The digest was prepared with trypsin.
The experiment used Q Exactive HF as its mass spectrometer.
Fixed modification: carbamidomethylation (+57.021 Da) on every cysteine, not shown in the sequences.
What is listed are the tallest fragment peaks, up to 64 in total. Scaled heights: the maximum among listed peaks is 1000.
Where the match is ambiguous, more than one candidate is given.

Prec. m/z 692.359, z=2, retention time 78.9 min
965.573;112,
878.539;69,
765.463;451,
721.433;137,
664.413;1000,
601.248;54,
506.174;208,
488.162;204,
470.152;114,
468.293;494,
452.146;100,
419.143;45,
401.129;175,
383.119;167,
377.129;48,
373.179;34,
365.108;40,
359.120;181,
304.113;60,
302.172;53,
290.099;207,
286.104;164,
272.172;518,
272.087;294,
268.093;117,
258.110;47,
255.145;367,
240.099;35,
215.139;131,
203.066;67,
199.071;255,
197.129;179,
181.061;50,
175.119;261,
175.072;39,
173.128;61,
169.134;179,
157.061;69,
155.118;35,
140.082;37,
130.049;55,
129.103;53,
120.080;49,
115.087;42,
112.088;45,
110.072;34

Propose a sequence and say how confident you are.
1. [Acetyl]-SSSDSLTPVPVPR [99%]

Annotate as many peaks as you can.
y6 664.413, y2 272.172, y4 468.293, y7 765.463, y2-NH3 255.145, int SSD-H2O 272.087, y1 175.119, b2-H2O 199.071, b5 506.174, int SSD 290.099, b5-H2O 488.162, int PV 197.129, int PV-CO 169.134, b4-H2O 401.129, b3-H2O 286.104, int LT 215.139, y9 965.573, int SS-H2O 157.061, y8 878.539, int SD 203.066, b3 304.113, b1 130.049, b6-H2O 601.248, int SLT 302.172, int SSDS 377.129, imm R-NH3 112.088, b4 419.143, int SS 175.072

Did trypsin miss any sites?
Zero missed sites.

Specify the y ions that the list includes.
y1, y2, y4, y6, y7, y8 and y9.

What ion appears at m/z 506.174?
The ion b5 accounts for m/z 506.174: the first 5 residues (SSSDS), charge 1+.